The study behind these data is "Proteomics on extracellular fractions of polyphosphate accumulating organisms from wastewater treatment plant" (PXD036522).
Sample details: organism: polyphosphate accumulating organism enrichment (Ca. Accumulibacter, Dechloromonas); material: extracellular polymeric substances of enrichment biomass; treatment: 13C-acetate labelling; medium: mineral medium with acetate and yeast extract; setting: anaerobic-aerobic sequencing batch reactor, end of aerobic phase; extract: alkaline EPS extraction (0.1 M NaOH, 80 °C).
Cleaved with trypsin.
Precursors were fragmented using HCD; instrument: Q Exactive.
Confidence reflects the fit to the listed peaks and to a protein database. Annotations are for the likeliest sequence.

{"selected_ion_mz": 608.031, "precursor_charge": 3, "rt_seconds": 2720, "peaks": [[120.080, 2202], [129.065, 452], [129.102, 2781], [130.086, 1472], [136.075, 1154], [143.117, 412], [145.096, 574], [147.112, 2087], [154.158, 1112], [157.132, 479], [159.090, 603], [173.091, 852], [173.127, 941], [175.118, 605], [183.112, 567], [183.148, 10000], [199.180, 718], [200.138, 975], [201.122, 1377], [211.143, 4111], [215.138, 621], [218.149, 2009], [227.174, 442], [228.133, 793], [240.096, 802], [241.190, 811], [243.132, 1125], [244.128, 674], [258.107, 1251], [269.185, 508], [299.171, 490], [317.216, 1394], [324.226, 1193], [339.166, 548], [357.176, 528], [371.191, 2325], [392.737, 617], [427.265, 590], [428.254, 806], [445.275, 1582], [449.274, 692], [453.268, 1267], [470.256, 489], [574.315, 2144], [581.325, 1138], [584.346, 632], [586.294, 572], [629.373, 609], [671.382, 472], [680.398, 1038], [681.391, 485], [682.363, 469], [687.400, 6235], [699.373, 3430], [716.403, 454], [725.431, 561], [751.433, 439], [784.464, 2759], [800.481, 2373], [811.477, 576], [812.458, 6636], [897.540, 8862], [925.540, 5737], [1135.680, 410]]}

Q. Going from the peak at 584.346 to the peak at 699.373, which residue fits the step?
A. The two peaks differ by 115.027; this matches aspartate (D), residue mass 115.027.

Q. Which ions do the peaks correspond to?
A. y1+ (147.11); y2+ (218.15); y3+ (317.22); y4+ (445.28); y5+ (574.32); y6+ (687.40); y7+ (800.48); y8+ (897.54); y8++ (449.27); y14++ (811.48); b2+ (201.12); b4+ (428.25); b5+ (584.35); b6+ (699.37); b7+ (812.46); b8+ (925.54); b10+ (1135.68); y1-H2O+ (129.10); y1-NH3+ (130.09); y2-H2O+ (200.14); y4-H2O+ (427.27); b2-H2O+ (183.11); b12-H2O++ (680.40); a2+ (173.13); a6+ (671.38); a7+ (784.46); int LP-CO (183.15); int LL-CO (199.18); int LP (211.14); int LE-CO (215.14); int LL (227.17); int NI (228.13); int EQ-H2O (240.10); int LE (243.13); int EQ (258.11); int QVA (299.17); int LLP (324.23); int EQV-H2O (339.17); int EQV (357.18); int LEQ (371.19); int PILE (453.27); int LEQV (470.26); int PILEQ (581.33)

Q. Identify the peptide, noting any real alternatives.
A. ISNIRDLLPILEQVAK
Match probability: 0.99

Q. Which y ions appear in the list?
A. y1, y2, y3, y4, y5, y6, y7, y8 and y14.

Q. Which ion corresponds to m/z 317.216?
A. The peak at m/z 317.216 is the ion y3+, which here means the last 3 residues (VAK), charge 1+.

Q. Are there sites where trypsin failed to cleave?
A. Missed sites: 1, after R5.

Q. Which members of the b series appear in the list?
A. b2, b4, b5, b6, b7, b8 and b10.